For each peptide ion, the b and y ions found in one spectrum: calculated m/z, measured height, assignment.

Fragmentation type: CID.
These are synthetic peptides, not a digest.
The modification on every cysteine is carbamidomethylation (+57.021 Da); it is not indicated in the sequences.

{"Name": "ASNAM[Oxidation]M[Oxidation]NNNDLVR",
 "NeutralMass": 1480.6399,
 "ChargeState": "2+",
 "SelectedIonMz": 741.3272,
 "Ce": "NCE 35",
 "x": [273.119,274.187,344.156,387.271,491.192,502.298,616.341,638.227,662.293,705.809,730.384,752.270,844.427,866.313,980.356,991.463,1095.383,1138.498,1208.467,1209.535,1307.536,1323.578],
 "intensity": [6,34,17,50,21,50,49,16,58,10,45,11,79,15,17,100,26,69,15,37,40,1],
 "ann": ["b3","y2","b4","y3","b5","y4","y5","b6","y11^2+","y12^2+","y6","b7","y7","b8","b9","y8","b10","y9","b11","y10","b12","y11"]}

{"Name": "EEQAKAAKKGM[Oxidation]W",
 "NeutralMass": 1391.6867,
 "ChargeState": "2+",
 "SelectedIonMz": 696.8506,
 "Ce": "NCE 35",
 "x": [205.097,259.092,329.164,352.133,387.151,404.213,409.154,458.188,468.260,492.777,503.779,521.288,537.249,567.808,586.283,594.806,632.329,657.320,665.344,728.357,736.381,807.418,856.452,935.513,984.547,1006.550,1041.569,1134.609,1188.604],
 "intensity": [1,1,1,2,3,1,1,2,1,1,1,1,7,7,7,10,5,5,100,3,8,15,3,5,5,4,1,1,1],
 "ann": ["y1","b2","b6^2+","y2","b3","y7^2+","y3","b4","y8^2+","b9^2+","y9^2+","b10^2+","y4","y10^2+","b5","b11^2+","y11^2+","b6","y5","b7","y6","y7","b8","y8","b9","y9","b10","y10","b11"]}

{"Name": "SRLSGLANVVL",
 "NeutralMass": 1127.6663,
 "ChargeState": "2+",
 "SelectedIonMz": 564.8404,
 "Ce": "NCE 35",
 "x": [231.170,244.140,251.143,330.239,343.203,357.224,400.225,444.257,444.282,449.759,499.293,501.278,515.319,521.324,614.362,628.403,685.399,685.424,772.456,799.442,885.540,898.510,997.579],
 "intensity": [11,1,1,1,1,1,2,2,2,54,100,1,2,1,4,1,5,5,1,5,1,35,3],
 "ann": ["y2","b2","b5^2+","y3","b7^2+","b3","b8^2+","b4","y4","b9^2+","b10^2+","b5","y5","y10^2+","b6","y6","b7","y7","y8","b8","y9","b9","b10"]}

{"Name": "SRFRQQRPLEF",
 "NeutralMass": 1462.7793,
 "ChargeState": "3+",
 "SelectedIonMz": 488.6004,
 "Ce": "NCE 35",
 "x": [166.086,196.108,244.140,274.159,295.129,338.188,402.217,408.213,459.246,480.268,505.266,528.794,537.296,547.310,585.336,610.830,661.367,675.369,789.425,803.427,917.484,1056.581],
 "intensity": [37,1,6,21,5,11,8,3,40,100,12,12,15,3,4,39,5,1,4,2,4,1],
 "ann": ["y1","b3^2+","b2","b4^2+","y2","b5^2+","b6^2+","y3","y7^2+","b7^2+","y4","b8^2+","y8^2+","b4","b9^2+","y9^2+","y5","b5","y6","b6","y7","b8"]}

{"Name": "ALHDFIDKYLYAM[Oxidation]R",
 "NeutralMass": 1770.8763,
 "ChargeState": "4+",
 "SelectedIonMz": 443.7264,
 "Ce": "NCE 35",
 "x": [161.581,161.597,175.119,185.128,197.099,219.111,278.631,292.645,314.168,320.837,322.154,322.187,335.173,349.187,359.180,368.522,393.191,396.874,406.217,406.701,416.705,437.214,445.897,460.571,470.748,480.752,484.250,533.262,538.266,552.280,556.255,567.620,584.283,594.808,608.822,668.342,669.339,690.353,697.367,725.855,725.872,794.385,799.390,812.394,832.402,940.489,1103.552,1216.636],
 "intensity": [1,1,2,2,6,4,17,2,1,1,24,24,69,10,2,1,72,34,4,4,1,5,1,14,2,5,8,2,55,18,16,5,10,25,100,7,4,28,4,1,1,1,1,2,2,1,2,1],
 "ann": ["y2^2+","b3^2+","y1","b2","y3^2+","b4^2+","y4^2+","b5^2+","b8^3+","y7^3+","y2","b3","y5^2+","b6^2+","y8^3+","b9^3+","y3","y9^3+","b10^3+","b7^2+","y6^2+","b4","y10^3+","b11^3+","b8^2+","y7^2+","b12^3+","b13^3+","y8^2+","b9^2+","y4","y13^3+","b5","y9^2+","b10^2+","y10^2+","y5","b11^2+","b6","y11^2+","b12^2+","y12^2+","b13^2+","b7","y6","b8","b9","b10"]}

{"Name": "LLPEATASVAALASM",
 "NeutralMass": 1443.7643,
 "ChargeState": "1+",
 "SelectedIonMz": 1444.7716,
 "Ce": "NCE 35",
 "x": [492.249,524.308,625.356,662.354,696.393,749.386,783.425,820.423,882.493,921.471,953.530,992.508,1024.567,1121.551,1137.651,1208.688,1218.604,1295.721],
 "intensity": [1,2,3,4,5,4,4,2,8,5,15,1,50,2,54,100,30,61],
 "ann": ["y5","b5","b6","y7","b7","y8","b8","y9","b9","y10","b10","y11","b11","y12","b12","b13","y13","b14"]}

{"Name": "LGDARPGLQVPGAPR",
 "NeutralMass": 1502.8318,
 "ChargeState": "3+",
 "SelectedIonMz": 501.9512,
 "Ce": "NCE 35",
 "x": [171.113,172.108,175.119,249.145,257.143,272.172,286.140,298.679,334.180,343.209,357.177,362.709,390.722,400.230,419.251,447.761,454.751,496.288,497.283,504.285,513.278,552.812,574.338,581.322,596.352,609.857,616.841,665.367,667.352,667.370,695.881,724.410,780.436,837.494,894.516,908.495,991.568,1007.563,1147.669],
 "intensity": [3,1,2,54,1,3,3,5,1,4,4,1,3,18,2,7,58,20,100,1,10,3,4,2,9,8,4,1,16,16,19,3,7,1,2,7,1,21,1],
 "ann": ["b2","y3^2+","y1","y5^2+","b5^2+","y2","b3","y6^2+","b7^2+","y3","b4","y7^2+","b8^2+","y4","y8^2+","y9^2+","b9^2+","y10^2+","y5","b10^2+","b5","b11^2+","y11^2+","b12^2+","y6","y12^2+","b13^2+","b14^2+","b7","y13^2+","y14^2+","y7","b8","y8","y9","b9","y10","b10","y11"]}

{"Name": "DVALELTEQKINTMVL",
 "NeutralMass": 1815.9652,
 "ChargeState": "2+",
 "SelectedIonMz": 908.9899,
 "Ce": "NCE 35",
 "x": [286.140,362.211,399.224,463.258,528.266,538.294,564.301,577.301,588.818,620.843,641.350,645.360,677.864,690.385,728.388,742.398,766.424,793.908,818.480,843.443,851.476,871.441,946.539,999.499,1075.582,1127.594,1176.629,1240.678,1289.713,1354.721,1418.756,1455.769,1531.840,1586.809],
 "intensity": [1,1,2,2,4,1,2,3,1,2,5,2,3,2,49,11,3,23,8,100,9,9,6,7,4,6,4,20,3,6,1,4,1,2],
 "ann": ["b3","y3","b4","y4","b5","y9^2+","b10^2+","y5","y10^2+","b11^2+","b6","y11^2+","b12^2+","y6","b13^2+","b7","y13^2+","b14^2+","y7","b15^2+","y15^2+","b8","y8","b9","y9","b10","y10","b11","y11","b12","y12","b13","y13","b14"]}

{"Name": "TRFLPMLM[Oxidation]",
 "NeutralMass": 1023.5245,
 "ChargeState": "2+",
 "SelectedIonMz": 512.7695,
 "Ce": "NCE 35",
 "x": [166.053,258.156,279.137,373.705,405.224,410.178,430.247,507.231,518.309,615.361,620.315,746.402,767.383,859.486],
 "intensity": [28,9,49,2,21,5,13,62,49,4,2,37,6,100],
 "ann": ["y1","b2","y2","b6^2+","b3","y3","b7^2+","y4","b4","b5","y5","b6","y6","b7"]}

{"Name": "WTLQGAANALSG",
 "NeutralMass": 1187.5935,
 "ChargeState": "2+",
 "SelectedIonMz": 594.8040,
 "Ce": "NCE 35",
 "x": [276.155,288.134,347.193,401.218,461.235,529.277,532.273,586.298,603.310,657.336,660.331,728.373,788.390,842.416,901.474,913.453,1002.521,1026.537],
 "intensity": [6,1,9,5,48,36,90,100,4,97,23,54,22,14,2,27,1,60],
 "ann": ["y3","b2","y4","b3","y5","b4","y6","b5","y7","b6","y8","b7","y9","b8","y10","b9","y11","b10"]}

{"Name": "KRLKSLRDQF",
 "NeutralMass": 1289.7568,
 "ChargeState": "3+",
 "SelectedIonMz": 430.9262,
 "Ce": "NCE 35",
 "x": [143.105,166.086,263.695,283.140,285.203,294.145,307.211,339.682,383.198,398.287,409.172,441.803,447.246,499.317,526.382,563.346,565.273,581.838,613.414,678.357,726.498,765.389,893.484,1006.568],
 "intensity": [1,27,14,2,2,16,1,2,9,15,4,5,2,100,20,52,13,19,1,15,1,18,1,1],
 "ann": ["b2^2+","y1","b4^2+","y4^2+","b2","y2","b5^2+","y5^2+","y6^2+","b3","y3","b7^2+","y7^2+","b8^2+","b4","b9^2+","y4","y9^2+","b5","y5","b6","y6","y7","y8"]}

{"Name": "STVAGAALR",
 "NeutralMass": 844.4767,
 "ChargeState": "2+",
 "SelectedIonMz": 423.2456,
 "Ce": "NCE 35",
 "x": [175.119,189.087,244.153,279.672,288.155,288.203,329.206,359.193,359.240,379.730,416.214,430.277,487.251,487.299,558.288,558.336,657.404,671.372,758.452],
 "intensity": [7,16,1,1,24,24,29,65,65,4,7,12,100,100,80,80,43,4,1],
 "ann": ["y1","b2","y5^2+","y6^2+","b3","y2","y7^2+","b4","y3","y8^2+","b5","y4","b6","y5","b7","y6","y7","b8","y8"]}

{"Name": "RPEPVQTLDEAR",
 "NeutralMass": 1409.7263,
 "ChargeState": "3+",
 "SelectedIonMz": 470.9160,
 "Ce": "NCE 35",
 "x": [175.119,188.103,192.106,240.632,245.616,246.156,254.161,290.166,302.158,352.682,354.195,375.199,383.204,416.712,461.261,466.246,480.257,490.226,514.772,518.775,579.293,579.325,583.296,603.310,618.815,704.357,707.383,808.431,832.416,921.515,931.484,1028.537,1036.542],
 "intensity": [3,1,1,3,2,18,16,12,9,19,65,11,12,14,43,1,13,100,2,18,41,41,9,26,4,44,14,9,5,1,1,1,1],
 "ann": ["y1","y3^2+","b3^2+","b4^2+","y4^2+","y2","b2","b5^2+","y5^2+","y6^2+","b6^2+","y3","b3","y7^2+","b8^2+","y8^2+","b4","y4","y9^2+","b9^2+","y10^2+","b5","b10^2+","y5","b11^2+","y6","b6","b7","y7","b8","y8","y9","b9"]}

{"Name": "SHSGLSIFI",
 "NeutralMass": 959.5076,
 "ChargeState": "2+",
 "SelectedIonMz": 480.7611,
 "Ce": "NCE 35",
 "x": [185.079,225.098,241.622,279.170,285.138,312.130,341.680,369.152,392.254,415.214,437.245,569.268,592.370,649.392,682.352,736.424,829.420,873.483],
 "intensity": [1,2,1,84,2,1,3,2,11,100,5,6,1,1,87,1,89,1],
 "ann": ["b4^2+","b2","b5^2+","y2","b6^2+","b3","b7^2+","b4","y3","b8^2+","y8^2+","b6","y5","y6","b7","y7","b8","y8"]}